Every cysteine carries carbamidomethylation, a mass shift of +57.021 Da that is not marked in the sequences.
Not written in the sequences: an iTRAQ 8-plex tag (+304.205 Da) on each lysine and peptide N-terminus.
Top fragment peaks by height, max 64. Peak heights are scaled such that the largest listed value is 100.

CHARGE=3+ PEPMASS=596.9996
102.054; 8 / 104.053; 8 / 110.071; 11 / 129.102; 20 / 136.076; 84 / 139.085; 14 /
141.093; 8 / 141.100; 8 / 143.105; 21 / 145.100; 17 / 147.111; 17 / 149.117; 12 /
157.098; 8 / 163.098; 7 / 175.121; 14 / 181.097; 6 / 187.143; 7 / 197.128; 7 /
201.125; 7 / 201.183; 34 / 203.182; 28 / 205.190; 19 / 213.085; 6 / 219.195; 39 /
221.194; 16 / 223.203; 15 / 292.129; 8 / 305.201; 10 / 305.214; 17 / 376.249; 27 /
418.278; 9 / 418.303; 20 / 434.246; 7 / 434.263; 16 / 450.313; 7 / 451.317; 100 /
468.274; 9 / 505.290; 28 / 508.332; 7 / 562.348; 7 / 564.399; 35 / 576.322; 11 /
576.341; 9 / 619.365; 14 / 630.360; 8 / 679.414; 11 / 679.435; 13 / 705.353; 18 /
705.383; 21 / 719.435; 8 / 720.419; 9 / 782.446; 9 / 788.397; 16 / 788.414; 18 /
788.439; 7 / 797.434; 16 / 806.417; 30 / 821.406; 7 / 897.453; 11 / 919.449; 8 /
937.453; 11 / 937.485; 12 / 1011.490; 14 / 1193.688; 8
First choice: IGSGYDNVDIK, 99%
Modified residues: only the fixed ones | Monoisotopic mass: 1787.9879 Da | Precursor mass error: -6.1 ppm | Backbone bonds with an ion: 9 of 10 | Source protein: C-terminal binding protein 2 (CTBP2, A0ABI7WUZ7) | Protein positions: 636-646 | Taxon: Felis catus | Observed mass: 1787.977 Da | Order taken from the database: G2-S3
What each peak is: imm Y (136.08), whole tag (305.21), b1 (418.30), y1 (451.32), b3 (562.35), y2 (564.40), b4 (619.37), y3 (679.44), b5 (782.45), b6 (897.45), b7 (1011.49)

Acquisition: In terms of species, the sample is from Felis catus. Conditions of this sample: time: 7 days post-infection. The proteins underwent trypsin digestion. Instrument for these spectra: TripleTOF 5600.